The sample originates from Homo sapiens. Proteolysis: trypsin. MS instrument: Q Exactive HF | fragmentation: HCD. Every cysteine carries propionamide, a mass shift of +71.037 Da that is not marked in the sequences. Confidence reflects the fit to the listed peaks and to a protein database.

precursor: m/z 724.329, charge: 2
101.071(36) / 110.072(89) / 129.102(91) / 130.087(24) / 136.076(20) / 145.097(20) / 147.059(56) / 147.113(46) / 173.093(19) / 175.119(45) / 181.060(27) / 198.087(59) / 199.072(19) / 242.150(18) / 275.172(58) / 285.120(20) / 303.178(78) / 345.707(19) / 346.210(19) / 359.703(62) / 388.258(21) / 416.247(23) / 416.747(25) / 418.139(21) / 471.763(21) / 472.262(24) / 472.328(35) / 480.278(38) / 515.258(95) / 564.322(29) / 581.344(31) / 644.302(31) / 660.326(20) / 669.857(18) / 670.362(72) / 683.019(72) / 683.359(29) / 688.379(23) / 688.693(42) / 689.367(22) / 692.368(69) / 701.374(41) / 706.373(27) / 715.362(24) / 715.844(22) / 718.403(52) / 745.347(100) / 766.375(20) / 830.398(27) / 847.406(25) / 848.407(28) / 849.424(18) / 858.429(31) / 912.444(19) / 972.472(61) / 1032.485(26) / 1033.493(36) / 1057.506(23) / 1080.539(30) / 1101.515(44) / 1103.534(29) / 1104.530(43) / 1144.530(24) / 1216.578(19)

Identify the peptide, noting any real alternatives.
1) TACENLTEPDQR, probability 0.99

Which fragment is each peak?
175.119 -> y1, 303.178 -> y2, 515.258 -> y4, 644.302 -> y5, 745.347 -> y6, 858.429 -> y7, 972.472 -> y8, 1101.515 -> y9, 173.093 -> b2, 145.097 -> a2, 418.139 -> internal CEN, 101.071 -> Imm-Q